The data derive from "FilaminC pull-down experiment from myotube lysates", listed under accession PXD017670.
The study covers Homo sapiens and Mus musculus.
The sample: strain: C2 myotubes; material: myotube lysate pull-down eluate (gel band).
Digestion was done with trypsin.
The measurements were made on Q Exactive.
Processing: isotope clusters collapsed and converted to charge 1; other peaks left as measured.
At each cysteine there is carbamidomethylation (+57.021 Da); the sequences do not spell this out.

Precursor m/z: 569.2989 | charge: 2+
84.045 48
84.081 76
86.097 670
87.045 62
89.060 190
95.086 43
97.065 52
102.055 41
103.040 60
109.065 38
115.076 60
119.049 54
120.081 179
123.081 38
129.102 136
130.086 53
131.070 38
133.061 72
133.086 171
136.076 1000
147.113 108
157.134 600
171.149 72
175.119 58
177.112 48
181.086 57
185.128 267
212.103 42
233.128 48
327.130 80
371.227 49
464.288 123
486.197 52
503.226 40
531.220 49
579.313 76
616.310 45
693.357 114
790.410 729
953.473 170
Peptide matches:
  AIYPNDGFLK (secure)
Modifications: none | Theoretical neutral mass: 1136.5866 Da | Intensity explained: 76% | Backbone bonds with an ion: 6 of 9 | Protein match: Serine/threonine/tyrosine-interacting-like protein 2 (Styxl2, Q148W8)
Assignments: 136.076: Y immonium | 790.410: y7 | 86.097: L/I immonium | 157.134: a2 | 185.128: b2 | 120.081: F immonium | 953.473: y8 | 129.102: y1-H2O | 464.288: y4 | 693.357: y6 | 147.113: y1 | 327.130: internal PND | 84.081: K-NH3 immonium | 579.313: y5 | 130.086: y1-NH3 | 531.220: internal PNDGF | 212.103: internal PN